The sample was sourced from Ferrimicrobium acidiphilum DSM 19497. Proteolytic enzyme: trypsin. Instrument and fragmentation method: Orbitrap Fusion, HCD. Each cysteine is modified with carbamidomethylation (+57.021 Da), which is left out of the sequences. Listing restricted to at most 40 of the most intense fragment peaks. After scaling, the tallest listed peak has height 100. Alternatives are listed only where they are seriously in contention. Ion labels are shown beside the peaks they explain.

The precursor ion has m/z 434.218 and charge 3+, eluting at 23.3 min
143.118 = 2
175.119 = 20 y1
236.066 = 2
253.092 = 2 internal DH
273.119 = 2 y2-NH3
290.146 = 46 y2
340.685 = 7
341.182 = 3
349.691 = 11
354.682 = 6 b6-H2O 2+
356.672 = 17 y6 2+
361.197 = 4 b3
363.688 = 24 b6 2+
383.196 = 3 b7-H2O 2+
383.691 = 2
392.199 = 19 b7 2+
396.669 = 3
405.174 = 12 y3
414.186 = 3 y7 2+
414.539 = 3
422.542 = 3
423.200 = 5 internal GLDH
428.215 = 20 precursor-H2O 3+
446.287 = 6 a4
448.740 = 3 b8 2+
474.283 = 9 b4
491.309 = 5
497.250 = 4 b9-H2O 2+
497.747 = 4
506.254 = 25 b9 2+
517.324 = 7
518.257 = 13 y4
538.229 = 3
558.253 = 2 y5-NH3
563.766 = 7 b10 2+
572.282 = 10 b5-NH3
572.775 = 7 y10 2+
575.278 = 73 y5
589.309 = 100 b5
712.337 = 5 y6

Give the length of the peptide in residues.
Peptide length = 11 residues.

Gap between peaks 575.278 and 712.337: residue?
The separation is 137.059, consistent with histidine (H) at residue mass 137.059.

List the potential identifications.
RFGLDHGLDDR
Certainty: 99%
Alternatives: none found